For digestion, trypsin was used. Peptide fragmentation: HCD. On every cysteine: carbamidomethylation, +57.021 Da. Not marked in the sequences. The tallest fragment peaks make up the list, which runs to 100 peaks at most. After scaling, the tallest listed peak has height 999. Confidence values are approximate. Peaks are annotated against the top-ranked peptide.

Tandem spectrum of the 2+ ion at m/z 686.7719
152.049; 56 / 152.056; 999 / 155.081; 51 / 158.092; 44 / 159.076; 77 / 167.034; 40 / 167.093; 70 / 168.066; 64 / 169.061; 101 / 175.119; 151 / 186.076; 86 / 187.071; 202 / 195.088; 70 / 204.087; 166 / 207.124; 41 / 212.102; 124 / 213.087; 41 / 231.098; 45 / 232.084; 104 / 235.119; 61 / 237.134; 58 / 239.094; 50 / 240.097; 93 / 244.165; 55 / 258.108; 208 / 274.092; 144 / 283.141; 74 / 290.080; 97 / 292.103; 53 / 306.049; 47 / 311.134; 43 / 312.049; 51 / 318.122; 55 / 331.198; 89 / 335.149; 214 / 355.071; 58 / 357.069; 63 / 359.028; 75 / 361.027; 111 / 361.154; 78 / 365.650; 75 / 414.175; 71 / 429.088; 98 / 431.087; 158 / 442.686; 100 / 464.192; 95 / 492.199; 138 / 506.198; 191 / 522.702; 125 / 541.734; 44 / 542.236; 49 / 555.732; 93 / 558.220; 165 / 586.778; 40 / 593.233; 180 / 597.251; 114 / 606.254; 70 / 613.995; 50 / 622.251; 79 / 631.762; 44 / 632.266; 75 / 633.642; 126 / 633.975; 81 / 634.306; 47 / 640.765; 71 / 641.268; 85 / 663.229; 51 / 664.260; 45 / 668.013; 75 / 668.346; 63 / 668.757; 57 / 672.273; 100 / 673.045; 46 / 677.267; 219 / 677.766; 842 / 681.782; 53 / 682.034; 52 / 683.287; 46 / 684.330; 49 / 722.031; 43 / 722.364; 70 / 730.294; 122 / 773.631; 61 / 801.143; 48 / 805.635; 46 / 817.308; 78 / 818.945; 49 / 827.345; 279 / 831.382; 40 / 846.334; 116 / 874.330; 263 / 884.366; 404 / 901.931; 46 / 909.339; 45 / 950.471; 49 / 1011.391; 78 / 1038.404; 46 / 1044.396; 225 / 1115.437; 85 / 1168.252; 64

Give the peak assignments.
y1 +R: 175.119
y2 +C: 335.149
y3 +E: 464.192
y4 +E: 593.233
y5 +H: 730.294
y6 +P: 827.345
y6 2+: 414.175
y7 +G: 884.366
y7 2+: 442.686
y8 +C: 1044.396
y8 2+: 522.702
y9 +A: 1115.437
y9 2+: 558.220
y11 2+ +GA: 622.251
b2 +EG: 187.071
b3 +A: 258.108
y1-NH3: 158.092
y2-NH3: 318.122
b2-H2O: 169.061
b3-H2O: 240.097
b4-H2O: 311.134
a2: 159.076
parent-H2O 2+: 677.766

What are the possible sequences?
  EGAACGPHEECR: 0.99

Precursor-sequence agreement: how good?
The calculated m/z is 686.7721, so the error is -0.2 ppm.

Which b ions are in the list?
b2 and b3.

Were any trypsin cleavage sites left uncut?
None.